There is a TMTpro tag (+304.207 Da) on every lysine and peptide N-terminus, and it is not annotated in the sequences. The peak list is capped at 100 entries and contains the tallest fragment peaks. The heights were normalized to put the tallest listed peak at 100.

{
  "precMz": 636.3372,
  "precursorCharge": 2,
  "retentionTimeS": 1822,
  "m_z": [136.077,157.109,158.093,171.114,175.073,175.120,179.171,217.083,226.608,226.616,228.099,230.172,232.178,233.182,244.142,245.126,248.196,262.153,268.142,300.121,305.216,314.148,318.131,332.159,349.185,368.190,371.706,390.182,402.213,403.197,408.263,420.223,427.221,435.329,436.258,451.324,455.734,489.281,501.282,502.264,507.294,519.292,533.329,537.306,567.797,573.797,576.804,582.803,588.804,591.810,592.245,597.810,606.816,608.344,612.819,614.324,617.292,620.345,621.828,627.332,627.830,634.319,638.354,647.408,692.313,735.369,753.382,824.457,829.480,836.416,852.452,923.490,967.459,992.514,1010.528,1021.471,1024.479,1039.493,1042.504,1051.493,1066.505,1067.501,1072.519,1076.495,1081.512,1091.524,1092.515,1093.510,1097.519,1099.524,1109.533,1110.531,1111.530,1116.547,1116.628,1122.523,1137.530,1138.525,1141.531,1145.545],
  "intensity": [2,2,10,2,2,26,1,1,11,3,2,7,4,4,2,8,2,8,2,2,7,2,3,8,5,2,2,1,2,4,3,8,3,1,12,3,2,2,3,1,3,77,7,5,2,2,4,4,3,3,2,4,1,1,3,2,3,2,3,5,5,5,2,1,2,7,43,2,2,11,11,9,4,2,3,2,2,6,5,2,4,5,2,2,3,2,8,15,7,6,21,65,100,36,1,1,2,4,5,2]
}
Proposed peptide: MTTDVASSR (99%)
Formula: C45[13C]7H91N13[15N]2O19S | Monoisotopic mass: 1270.6512 Da | Mass error: +6.8 ppm | Matched intensity: 43% | Residues the ladder does not order: none
Peak labels: y1-H2O (157.109), y1-NH3 (158.093), VA internal (171.114), SS internal (175.073), y1 (175.120), TD internal (217.083), y2-H2O (244.142), y2-NH3 (245.126), y2 (262.153), TTD-H2O internal (300.121), whole tag (305.216), TTD internal (318.131), y3-NH3 (332.159), y3 (349.185), y7(2+) (368.190), y4-H2O (402.213), y4-NH3 (403.197), a1 (408.263), y4 (420.223), b1 (436.258), y5-H2O (501.282), y5-NH3 (502.264), y5 (519.292), b2 (537.306), y6-NH3 (617.292), b3-H2O (620.345), precursor-H2O(2+) (627.332), precursor-NH3(2+) (627.830), y6 (634.319), b3 (638.354), y7 (735.369), b4 (753.382), a5 (824.457), y8 (836.416), b5 (852.452), b6 (923.490), b7-H2O (992.514), b7 (1010.528)

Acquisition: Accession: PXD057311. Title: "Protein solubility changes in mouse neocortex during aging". Species of origin: Mus musculus. The sample: run type: fraction series; material: neocortex; fraction: basic pH fraction 54. The sample was digested using trypsin. The instrument was Orbitrap Exploris 480, and the fragmentation method was HCD.